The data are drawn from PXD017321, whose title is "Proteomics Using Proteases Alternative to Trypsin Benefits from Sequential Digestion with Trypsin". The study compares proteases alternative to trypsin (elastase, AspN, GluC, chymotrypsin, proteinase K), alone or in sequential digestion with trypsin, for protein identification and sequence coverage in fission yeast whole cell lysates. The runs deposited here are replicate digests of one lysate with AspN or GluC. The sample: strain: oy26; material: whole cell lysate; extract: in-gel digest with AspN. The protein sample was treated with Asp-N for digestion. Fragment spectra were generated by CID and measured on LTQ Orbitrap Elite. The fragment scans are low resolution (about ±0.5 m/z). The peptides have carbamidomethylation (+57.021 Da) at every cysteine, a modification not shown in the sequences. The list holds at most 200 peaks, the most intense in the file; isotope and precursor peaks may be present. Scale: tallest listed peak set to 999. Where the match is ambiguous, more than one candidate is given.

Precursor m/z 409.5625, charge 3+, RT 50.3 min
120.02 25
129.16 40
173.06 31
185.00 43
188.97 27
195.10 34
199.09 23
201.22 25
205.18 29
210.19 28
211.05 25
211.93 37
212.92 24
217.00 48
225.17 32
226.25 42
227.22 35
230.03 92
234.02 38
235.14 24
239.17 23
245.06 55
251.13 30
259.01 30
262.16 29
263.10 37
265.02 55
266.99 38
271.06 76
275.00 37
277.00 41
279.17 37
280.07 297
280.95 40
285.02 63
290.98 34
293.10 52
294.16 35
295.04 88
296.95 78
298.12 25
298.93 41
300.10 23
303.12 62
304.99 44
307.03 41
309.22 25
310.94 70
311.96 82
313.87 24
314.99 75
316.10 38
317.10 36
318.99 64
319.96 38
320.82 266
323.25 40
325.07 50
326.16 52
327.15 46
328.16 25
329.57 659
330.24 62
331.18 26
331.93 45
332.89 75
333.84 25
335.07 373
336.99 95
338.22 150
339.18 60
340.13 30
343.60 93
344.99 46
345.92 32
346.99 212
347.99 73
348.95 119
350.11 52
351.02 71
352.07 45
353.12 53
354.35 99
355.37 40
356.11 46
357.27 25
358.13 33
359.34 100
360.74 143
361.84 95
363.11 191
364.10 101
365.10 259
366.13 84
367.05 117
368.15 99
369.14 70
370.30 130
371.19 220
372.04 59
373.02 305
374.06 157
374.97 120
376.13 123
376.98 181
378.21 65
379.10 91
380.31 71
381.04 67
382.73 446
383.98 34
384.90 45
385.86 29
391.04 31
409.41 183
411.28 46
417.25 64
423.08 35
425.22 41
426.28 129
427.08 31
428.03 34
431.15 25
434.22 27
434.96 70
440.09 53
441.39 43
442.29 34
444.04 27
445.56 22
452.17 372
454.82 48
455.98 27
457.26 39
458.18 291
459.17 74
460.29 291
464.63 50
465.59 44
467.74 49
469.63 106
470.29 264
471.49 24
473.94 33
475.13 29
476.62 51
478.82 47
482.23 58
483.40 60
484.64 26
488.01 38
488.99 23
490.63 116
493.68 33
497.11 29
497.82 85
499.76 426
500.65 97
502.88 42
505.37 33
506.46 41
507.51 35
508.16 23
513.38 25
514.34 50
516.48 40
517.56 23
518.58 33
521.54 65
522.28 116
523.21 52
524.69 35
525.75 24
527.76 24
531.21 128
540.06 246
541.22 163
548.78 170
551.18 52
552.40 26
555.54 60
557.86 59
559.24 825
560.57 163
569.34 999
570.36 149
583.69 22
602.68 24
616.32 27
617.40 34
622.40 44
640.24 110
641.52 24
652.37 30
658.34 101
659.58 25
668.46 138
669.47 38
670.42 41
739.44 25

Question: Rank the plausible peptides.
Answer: {"DKILVVTSHSQ": "very high, 99%"}

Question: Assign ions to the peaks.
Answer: b5+ = 569.34; y5+ = 559.24; y6++ = 329.57; b6++ = 335.07; y5++ = 280.07; y4+ = 458.18; b4+ = 470.29; y3+ = 371.19; b5+ iso1 = 570.36; b6+ = 668.46; y6+ = 658.34; y7++ = 379.10; y4+ iso1 = 459.17; y3+ iso1 = 372.04; b6+ iso1 = 669.47

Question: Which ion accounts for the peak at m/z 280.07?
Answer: It is y5++ at m/z 280.07: the last 5 residues (TSHSQ), charge 2+.

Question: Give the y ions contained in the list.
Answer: y3, y4, y5, y6 and y7.

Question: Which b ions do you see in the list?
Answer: b4, b5 and b6.